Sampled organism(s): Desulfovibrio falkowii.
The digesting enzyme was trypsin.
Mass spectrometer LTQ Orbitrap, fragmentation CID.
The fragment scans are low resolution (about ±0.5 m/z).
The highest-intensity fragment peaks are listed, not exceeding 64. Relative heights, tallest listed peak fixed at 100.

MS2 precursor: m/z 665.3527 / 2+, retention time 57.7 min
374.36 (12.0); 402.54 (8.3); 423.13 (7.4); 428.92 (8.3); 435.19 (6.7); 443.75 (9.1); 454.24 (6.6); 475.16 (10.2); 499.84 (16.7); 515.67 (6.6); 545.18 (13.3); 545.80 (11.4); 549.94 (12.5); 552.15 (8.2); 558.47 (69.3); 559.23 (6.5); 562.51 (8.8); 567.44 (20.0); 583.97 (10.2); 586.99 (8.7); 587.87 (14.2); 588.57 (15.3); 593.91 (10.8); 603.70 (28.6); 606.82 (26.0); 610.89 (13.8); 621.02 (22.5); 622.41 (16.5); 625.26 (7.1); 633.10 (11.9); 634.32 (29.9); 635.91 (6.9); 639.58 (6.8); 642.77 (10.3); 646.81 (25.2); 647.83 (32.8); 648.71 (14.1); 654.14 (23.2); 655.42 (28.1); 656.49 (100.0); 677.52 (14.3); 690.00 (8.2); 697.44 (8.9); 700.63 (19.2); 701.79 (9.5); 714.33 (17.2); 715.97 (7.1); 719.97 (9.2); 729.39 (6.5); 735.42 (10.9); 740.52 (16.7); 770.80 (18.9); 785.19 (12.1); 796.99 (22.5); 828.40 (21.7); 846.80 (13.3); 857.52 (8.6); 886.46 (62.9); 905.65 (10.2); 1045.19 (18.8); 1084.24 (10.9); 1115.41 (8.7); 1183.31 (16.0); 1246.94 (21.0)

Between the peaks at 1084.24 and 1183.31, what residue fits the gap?
For a gap of 99.07, the match is valine (V), with residue mass 99.07.

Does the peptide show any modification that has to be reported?
No, none to report.

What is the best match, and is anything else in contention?
DVTQGDLINGAVK
Confidence in the match: secure, 98%
Next best: nothing close

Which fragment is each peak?
parent-H2O²⁺ = 656.49, y11²⁺ = 558.47, y9 = 886.46, y7 = 714.33, b12 = 1183.31, y4 = 374.36, b11 = 1084.24, y9²⁺ = 443.75, y11 = 1115.41, b7 = 729.39

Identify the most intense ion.
The peak at m/z 656.49 comes from parent-H2O²⁺, that is, the whole peptide after loss of water.

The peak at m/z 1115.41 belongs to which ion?
The identity of the m/z 1115.41 peak is y11: the last 11 residues (TQGDLINGAVK), charge 1+.